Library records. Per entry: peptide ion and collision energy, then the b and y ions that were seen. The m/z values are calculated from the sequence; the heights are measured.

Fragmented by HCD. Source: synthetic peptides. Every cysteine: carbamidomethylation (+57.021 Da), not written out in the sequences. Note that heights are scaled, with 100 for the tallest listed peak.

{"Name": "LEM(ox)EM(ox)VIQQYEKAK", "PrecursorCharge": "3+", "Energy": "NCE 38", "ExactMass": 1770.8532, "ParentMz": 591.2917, "peaks": [[638.351, 100, "y5"], [894.468, 91, "y7"], [346.245, 90, "y3"], [666.247, 83, "b5"], [766.409, 70, "y6"], [243.134, 69, "b2"], [475.287, 66, "y4"], [147.113, 62, "y1"], [218.150, 57, "y2"], [1007.552, 56, "y8"], [519.212, 52, "b4"], [765.316, 48, "b6"], [390.169, 38, "b3"], [1106.620, 19, "y9"], [319.679, 9, "y5++"]]}

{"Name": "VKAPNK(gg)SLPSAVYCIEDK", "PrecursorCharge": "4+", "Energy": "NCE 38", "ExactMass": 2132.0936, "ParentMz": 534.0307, "peaks": [[827.360, 100, "y6"], [664.297, 96, "y5"], [504.266, 66, "y4"], [262.140, 64, "y2"], [391.182, 51, "y3"], [228.171, 33, "b2"], [147.113, 32, "y1"], [952.557, 25, "b8"], [299.208, 15, "b3"], [926.429, 13, "y7"], [414.184, 10, "y6++"], [612.305, 9, "y15+++"], [476.782, 8, "b8++"], [604.343, 8, "b11++"], [839.473, 7, "b7"], [752.441, 5, "b6"], [997.466, 5, "y8"], [1084.498, 5, "y9"], [1207.679, 5, "b11"], [510.303, 4, "b5"], [420.240, 3, "b7++"]]}

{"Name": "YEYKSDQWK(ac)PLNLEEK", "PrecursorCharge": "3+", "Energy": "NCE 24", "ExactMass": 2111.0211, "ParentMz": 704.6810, "peaks": [[842.462, 100, "y7"], [421.735, 24, "y7++"], [910.465, 24, "y14++"], [635.791, 17, "b9++"], [293.113, 9, "b2"], [1100.468, 9, "b8"], [914.389, 8, "b7"], [1270.574, 8, "b9"], [1012.567, 7, "y8"], [506.787, 6, "y8++"], [974.986, 6, "y15++"], [599.827, 4, "y9++"], [632.325, 4, "y5"], [745.409, 3, "y6"], [828.933, 3, "y13++"], [550.738, 2, "b8++"], [786.330, 2, "b6"], [276.155, 1, "y2"], [456.177, 1, "b3"], [518.282, 1, "y4"]]}

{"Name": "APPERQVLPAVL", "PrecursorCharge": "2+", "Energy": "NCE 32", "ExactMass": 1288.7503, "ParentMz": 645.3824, "peaks": [[891.505, 100, "b8"], [169.097, 50, "b2"], [494.782, 45, "b9++"], [1059.595, 40, "b10"], [530.301, 36, "b10++"], [399.260, 34, "y4"], [446.256, 33, "b8++"], [1121.668, 28, "y10"], [231.170, 22, "y2"], [778.421, 17, "b7"], [389.714, 8, "b7++"], [579.835, 6, "b11++"], [609.864, 6, "y11++"], [1158.663, 6, "b11"], [132.102, 5, "y1"], [512.344, 3, "y5"], [679.352, 3, "b6"], [988.557, 3, "b9"], [551.294, 2, "b5"], [302.207, 1, "y3"], [895.572, 1, "y8"]]}

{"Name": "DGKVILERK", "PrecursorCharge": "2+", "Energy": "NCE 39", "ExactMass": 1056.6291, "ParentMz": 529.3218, "peaks": [[658.425, 100, "y5"], [757.493, 76, "y6"], [545.341, 43, "y4"], [400.219, 39, "b4"], [147.113, 26, "y1"], [301.151, 19, "b3"], [471.808, 16, "y8++"], [432.257, 13, "y3"], [303.214, 12, "y2"], [443.298, 9, "y7++"], [513.303, 8, "b5"], [379.250, 3, "y6++"], [456.269, 3, "b8++"], [173.056, 2, "b2"]]}